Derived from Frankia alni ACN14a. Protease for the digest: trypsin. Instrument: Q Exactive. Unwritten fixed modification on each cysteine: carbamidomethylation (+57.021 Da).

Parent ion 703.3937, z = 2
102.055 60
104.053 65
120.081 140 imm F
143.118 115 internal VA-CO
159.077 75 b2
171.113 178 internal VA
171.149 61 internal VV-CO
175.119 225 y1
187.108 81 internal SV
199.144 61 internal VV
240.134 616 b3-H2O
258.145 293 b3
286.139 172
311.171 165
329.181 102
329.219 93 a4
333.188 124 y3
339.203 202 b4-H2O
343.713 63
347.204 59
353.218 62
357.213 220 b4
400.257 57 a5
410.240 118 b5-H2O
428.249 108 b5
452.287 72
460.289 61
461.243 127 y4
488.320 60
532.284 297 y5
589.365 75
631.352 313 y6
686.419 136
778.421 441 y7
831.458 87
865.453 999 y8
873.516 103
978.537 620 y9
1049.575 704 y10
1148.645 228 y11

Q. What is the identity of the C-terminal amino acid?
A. R, that is, arginine.

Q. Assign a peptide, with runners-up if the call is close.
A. ASVVALSFVAQSAR (firm)

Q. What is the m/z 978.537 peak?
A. It is y9 at m/z 978.537: the last 9 residues (LSFVAQSAR), charge 1+.

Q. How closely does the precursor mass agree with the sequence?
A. The mass error is +0.2 ppm, as the calculated m/z is 703.3935.